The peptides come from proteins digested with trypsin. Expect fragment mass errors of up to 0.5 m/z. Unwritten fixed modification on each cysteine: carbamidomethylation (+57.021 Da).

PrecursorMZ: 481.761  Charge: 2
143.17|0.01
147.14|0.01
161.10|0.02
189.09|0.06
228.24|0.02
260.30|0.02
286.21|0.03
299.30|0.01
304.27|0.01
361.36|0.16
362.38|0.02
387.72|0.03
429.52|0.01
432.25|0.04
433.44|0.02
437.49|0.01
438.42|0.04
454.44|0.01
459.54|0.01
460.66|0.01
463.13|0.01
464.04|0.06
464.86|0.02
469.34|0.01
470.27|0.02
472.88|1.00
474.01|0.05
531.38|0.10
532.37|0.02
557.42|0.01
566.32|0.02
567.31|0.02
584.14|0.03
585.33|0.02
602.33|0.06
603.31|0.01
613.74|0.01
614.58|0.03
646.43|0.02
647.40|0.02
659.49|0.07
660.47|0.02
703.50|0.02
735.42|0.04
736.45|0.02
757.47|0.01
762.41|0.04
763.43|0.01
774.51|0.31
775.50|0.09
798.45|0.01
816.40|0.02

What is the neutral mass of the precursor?
961.507 Da, which is the difference m/z − 1.00728 multiplied by 2.

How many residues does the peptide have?
Its length is 9 residues.

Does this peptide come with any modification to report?
Nope.

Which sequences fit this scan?
STDQGITLK
Assignment confidence: almost certain, 99%
Next best: none close

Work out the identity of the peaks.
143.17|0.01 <?>
147.14|0.01 <?>
161.10|0.02 <?>
189.09|0.06 <b2>
228.24|0.02 <?>
260.30|0.02 <?>
286.21|0.03 <b3-18>
299.30|0.01 <?>
304.27|0.01 <?>
361.36|0.16 <y3>
362.38|0.02 <y3 iso1>
387.72|0.03 <y7^2>
429.52|0.01 <?>
432.25|0.04 <b4>
433.44|0.02 <b4 iso1>
437.49|0.01 <?>
438.42|0.04 <y8^2>
454.44|0.01 <?>
459.54|0.01 <?>
460.66|0.01 <?>
463.13|0.01 <?>
464.04|0.06 <?>
464.86|0.02 <?>
469.34|0.01 <?>
470.27|0.02 <?>
472.88|1.00 <precursor-18^2>
474.01|0.05 <?>
531.38|0.10 <y5>
532.37|0.02 <y5 iso1>
557.42|0.01 <?>
566.32|0.02 <?>
567.31|0.02 <?>
584.14|0.03 <?>
585.33|0.02 <?>
602.33|0.06 <b6>
603.31|0.01 <b6 iso1>
613.74|0.01 <?>
614.58|0.03 <?>
646.43|0.02 <?>
647.40|0.02 <?>
659.49|0.07 <y6>
660.47|0.02 <y6 iso1>
703.50|0.02 <?>
735.42|0.04 <?>
736.45|0.02 <?>
757.47|0.01 <?>
762.41|0.04 <?>
763.43|0.01 <?>
774.51|0.31 <y7>
775.50|0.09 <y7 iso1>
798.45|0.01 <?>
816.40|0.02 <b8>

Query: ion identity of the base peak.
The signal at m/z 472.88 is annotated precursor-18^2: the whole peptide after loss of water.

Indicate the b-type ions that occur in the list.
b2, b4, b6 and b8.

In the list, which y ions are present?
y3, y5, y6, y7 and y8.

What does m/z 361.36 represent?
What appears at m/z 361.36 is y3, namely the last 3 residues (TLK), charge 1+.